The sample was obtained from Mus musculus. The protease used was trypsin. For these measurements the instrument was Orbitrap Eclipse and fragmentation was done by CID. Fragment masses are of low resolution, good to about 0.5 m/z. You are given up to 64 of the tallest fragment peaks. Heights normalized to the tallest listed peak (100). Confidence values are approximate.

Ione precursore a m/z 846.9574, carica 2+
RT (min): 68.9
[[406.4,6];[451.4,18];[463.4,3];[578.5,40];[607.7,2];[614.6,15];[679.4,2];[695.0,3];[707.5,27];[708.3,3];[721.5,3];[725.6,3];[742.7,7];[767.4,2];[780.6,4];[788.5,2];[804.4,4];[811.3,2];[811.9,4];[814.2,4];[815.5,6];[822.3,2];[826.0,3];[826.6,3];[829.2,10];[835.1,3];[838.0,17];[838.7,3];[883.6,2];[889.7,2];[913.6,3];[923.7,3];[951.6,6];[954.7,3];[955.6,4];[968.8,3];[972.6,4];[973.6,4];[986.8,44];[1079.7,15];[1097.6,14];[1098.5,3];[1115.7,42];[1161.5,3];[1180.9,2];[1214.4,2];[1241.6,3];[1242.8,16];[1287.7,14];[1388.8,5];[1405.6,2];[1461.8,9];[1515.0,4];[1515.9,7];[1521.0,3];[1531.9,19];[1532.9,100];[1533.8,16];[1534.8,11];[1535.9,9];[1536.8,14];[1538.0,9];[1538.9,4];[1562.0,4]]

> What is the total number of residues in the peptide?
It has 9 residues.

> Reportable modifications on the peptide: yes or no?
Yes, as follows: a TMTpro tag on the N-terminus and a TMTpro tag on K9.

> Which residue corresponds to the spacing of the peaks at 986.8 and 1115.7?
The spacing of 128.9 matches glutamate (E), whose residue mass is 129.0.

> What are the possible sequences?
(+304.21)-TGDEPFQYK(+304.21)
Posterior probability: 0.99
Could also be: none found

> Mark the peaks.
406.4 [b1]; 451.4 [y1]; 463.4 [b2]; 578.5 [b3]; 614.6 [y2]; 707.5 [b4]; 708.3 [b4 iso1]; 725.6 [y3-NH3]; 804.4 [b5]; 838.0 [p-H2O(2+)]; 889.7 [y4]; 923.7 [a6]; 951.6 [b6]; 986.8 [y5]; 1079.7 [b7]; 1097.6 [y6-H2O]; 1098.5 [y6-H2O iso1]; 1115.7 [y6]; 1242.8 [b8]; 1287.7 [y8]

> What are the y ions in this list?
y1, y2, y4, y5, y6 and y8.

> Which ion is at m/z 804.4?
m/z 804.4 is due to b5, that is, the first 5 residues (TGDEP), charge 1+.

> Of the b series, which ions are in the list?
b1, b2, b3, b4, b5, b6, b7 and b8.